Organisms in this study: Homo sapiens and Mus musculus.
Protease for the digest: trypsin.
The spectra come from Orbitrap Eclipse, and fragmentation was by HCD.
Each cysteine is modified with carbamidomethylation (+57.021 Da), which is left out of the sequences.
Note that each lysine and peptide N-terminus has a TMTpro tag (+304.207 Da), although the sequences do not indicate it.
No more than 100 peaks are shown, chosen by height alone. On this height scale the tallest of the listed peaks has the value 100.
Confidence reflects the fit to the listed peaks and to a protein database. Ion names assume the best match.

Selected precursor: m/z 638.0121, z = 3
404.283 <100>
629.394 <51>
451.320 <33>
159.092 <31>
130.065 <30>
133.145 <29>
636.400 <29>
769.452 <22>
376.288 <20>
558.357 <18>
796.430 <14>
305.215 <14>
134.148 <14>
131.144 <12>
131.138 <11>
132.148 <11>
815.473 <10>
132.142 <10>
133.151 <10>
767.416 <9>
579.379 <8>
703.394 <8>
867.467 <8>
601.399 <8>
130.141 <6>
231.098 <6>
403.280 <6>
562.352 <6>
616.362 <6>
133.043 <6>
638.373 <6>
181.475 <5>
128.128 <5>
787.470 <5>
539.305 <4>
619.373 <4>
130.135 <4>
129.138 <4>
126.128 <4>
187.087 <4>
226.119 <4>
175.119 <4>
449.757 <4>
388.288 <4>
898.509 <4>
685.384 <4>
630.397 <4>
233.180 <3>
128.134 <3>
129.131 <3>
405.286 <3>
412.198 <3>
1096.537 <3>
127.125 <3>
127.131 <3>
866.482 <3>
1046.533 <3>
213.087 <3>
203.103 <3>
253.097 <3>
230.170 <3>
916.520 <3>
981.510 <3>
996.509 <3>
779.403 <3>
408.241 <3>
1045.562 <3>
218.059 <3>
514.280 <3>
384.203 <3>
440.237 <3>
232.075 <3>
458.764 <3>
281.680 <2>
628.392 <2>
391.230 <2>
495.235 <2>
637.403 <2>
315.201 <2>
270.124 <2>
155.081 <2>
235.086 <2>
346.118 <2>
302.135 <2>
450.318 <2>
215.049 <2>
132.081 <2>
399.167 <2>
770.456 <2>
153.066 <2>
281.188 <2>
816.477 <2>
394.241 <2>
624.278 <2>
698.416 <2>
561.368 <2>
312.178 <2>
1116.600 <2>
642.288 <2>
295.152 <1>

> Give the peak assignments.
126.128: reporter, 127.125: reporter, 127.131: reporter, 128.128: reporter, 128.134: reporter, 129.131: reporter, 129.138: reporter, 130.135: reporter, 130.141: reporter, 131.138: reporter, 131.144: reporter, 132.142: reporter, 132.148: reporter, 133.043: Imm-C(cam), 133.145: reporter, 133.151: reporter, 134.148: reporter, 155.081: int(PG), 159.092: Imm-W, 203.103: int(TE-28), 213.087: int(TE-18), 218.059: int(CG), 226.119: int(PGA), 231.098: int(TE), 232.075: int(AC), 281.680: y2-17(2+), 302.135: int(TEA), 305.215: tag ion, 346.118: int(CGQ), 376.288: a1, 404.283: b1, 405.286: b1 iso1, 412.198: int(PGAW), 451.320: y1, 558.357: b3, 561.368: y2-18, 562.352: y2-17, 579.379: y2, 601.399: a4, 619.373: y3-17, 629.394: b4, 630.397: b4 iso1, 636.400: y3, 637.403: y3 iso1, 642.288: int(PGAWTE), 779.403: y4-17, 796.430: y4, 815.473: b5, 816.477: b5 iso1, 867.467: y5, 898.509: b6-18, 916.520: b6, 996.509: y6, 1045.562: b7, 1116.600: b8

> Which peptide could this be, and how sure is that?
VPGAWTEACGQK
Confidence: confident
Runners-up: none close

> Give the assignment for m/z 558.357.
Ion: b3. m/z: 558.357. Corresponds to the first 3 residues (VPG), charge 1+.